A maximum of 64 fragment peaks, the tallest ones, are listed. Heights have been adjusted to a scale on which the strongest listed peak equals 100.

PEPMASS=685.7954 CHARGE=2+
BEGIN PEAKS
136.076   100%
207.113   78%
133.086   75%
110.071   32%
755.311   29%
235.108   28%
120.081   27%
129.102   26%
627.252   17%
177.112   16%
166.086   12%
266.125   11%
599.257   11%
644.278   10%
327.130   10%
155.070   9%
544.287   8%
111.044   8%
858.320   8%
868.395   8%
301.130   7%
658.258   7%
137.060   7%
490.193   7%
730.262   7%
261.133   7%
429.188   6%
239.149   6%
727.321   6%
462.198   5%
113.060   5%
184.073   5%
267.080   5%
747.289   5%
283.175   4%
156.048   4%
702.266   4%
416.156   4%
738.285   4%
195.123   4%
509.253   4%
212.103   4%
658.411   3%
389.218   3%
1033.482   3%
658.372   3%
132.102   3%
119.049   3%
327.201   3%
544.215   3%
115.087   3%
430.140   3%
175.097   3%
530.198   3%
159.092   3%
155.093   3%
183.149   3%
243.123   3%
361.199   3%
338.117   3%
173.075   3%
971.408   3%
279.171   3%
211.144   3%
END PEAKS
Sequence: AYCPNDYHQLF [almost certain, 99%]
Theoretical neutral mass: 1369.5761 Da | Explained intensity: 58% | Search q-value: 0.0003 | Source protein: Leupaxin (LPXN, O60711) | Location: 197-207 | Organism: Homo sapiens | Neutral mass: 1369.576 Da | Order taken from the database: A1-Y2, P4-Y7, H8-Q9
Fragment matches:
BEGIN PEAKS
136.076   100% = immonium Y
207.113   78% = a2
133.086   75% = none
110.071   32% = immonium H
755.311   29% = PNDYHQ internal
235.108   28% = b2
120.081   27% = immonium F
129.102   26% = none
627.252   17% = PNDYH internal
177.112   16% = none
166.086   12% = y1
266.125   11% = HQ internal
599.257   11% = none
644.278   10% = none
327.130   10% = PND internal
155.070   9% = none
544.287   8% = y4
111.044   8% = none
858.320   8% = none
868.395   8% = none
301.130   7% = YH internal
658.258   7% = none
137.060   7% = none
490.193   7% = PNDY internal
730.262   7% = none
261.133   7% = none
429.188   6% = YHQ internal
239.149   6% = none
727.321   6% = none
462.198   5% = none
113.060   5% = none
184.073   5% = none
267.080   5% = YC internal
747.289   5% = none
283.175   4% = none
156.048   4% = none
702.266   4% = none
416.156   4% = DYH internal
738.285   4% = none
195.123   4% = none
509.253   4% = none
212.103   4% = PN internal
658.411   3% = none
389.218   3% = y3-18
1033.482   3% = y8
658.372   3% = none
132.102   3% = none
119.049   3% = none
327.201   3% = none
544.215   3% = DYHQ internal
115.087   3% = none
430.140   3% = CPND internal
175.097   3% = none
530.198   3% = NDYH internal
159.092   3% = none
155.093   3% = none
183.149   3% = none
243.123   3% = none
361.199   3% = none
338.117   3% = b3
173.075   3% = none
971.408   3% = none
279.171   3% = y2
211.144   3% = none
END PEAKS

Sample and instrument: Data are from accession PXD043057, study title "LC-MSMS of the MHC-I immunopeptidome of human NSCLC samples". Sample: Homo sapiens. Enzyme: none (no digestion step). Data were collected on orbitrap.